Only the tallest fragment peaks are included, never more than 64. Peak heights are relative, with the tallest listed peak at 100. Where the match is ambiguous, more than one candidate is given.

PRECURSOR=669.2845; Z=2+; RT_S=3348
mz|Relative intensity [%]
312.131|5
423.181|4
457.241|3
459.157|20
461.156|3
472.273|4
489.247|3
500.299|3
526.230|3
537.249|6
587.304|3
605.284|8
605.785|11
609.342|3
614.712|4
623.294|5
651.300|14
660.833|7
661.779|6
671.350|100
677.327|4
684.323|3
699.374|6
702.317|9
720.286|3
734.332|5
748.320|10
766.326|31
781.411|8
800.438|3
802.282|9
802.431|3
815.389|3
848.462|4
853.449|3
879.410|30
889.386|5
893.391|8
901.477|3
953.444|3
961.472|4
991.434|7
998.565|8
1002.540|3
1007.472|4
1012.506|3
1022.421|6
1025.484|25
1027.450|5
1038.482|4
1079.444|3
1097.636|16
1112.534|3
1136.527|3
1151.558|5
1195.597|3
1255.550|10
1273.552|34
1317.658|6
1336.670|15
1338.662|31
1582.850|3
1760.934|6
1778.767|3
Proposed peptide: [Gln->pyro-Glu]-QAEM[Oxidation]LDDLM[Oxidation]EK
Probability correct: 0.90
Mods: cyclisation to pyroglutamate on the N-terminus, oxidation on M4 and oxidation on M9
Elemental formula: C54H88N12O23S2
Calculated monoisotopic mass: 1336.5527 Da
Precursor mass error: +1.3 ppm
Matched intensity: 21%
Protein's organism: Homo sapiens
Observed mass: 1336.554 Da
Order taken from the database: Q1-M4, L8-K11
Fragment matches: 459.157 = b4 | 472.273 = y4-64 | 587.304 = y5-64 | 651.300 = y5 | 748.320 = y6-18 | 766.326 = y6 | 802.282 = b7 | 879.410 = y7

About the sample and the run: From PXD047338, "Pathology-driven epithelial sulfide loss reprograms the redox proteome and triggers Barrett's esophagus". Sample organism: Homo sapiens. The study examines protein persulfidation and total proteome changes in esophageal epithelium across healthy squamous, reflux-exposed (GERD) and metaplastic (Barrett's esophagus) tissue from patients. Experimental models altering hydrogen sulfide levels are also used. Protease used: trypsin. The spectra were recorded on timsTOF Pro 2.